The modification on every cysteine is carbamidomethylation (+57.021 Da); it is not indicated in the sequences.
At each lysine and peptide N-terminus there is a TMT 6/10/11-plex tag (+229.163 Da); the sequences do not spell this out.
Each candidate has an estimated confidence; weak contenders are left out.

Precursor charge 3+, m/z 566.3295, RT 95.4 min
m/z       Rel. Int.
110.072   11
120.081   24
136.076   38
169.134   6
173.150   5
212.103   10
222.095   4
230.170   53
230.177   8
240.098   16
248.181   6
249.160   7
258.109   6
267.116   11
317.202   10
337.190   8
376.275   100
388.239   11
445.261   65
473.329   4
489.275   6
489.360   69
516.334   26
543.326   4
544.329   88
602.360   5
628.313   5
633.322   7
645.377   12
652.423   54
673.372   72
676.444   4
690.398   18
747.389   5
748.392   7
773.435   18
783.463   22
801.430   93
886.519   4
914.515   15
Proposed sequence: SAGVEQLMYIK
Match probability: 99%
Intensity explained: 82%
Cleavages seen: 10 of 10
Protein match: Protein FAM50A (FAM50A, Q14320)
Fragment ions: 376.275: y1; 801.430: b6; 544.329: b4; 673.372: b5; 489.360: y2; 445.261: b3; 652.423: y3; 230.170: intact tag; 136.076: imm(Y); 516.334: a4; 783.463: y4; 773.435: a6; 240.098: internal EQ-H2O; 914.515: b7; 645.377: a5; 388.239: b2; 317.202: b1; 258.109: internal EQ; 886.519: a7

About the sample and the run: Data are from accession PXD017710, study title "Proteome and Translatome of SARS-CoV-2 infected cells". Sample from Homo sapiens. Conditions of this sample: run type: fraction series; material: cells; fraction: 6. For digestion, trypsin was used. Instrument: Q Exactive HF (fragmentation by HCD).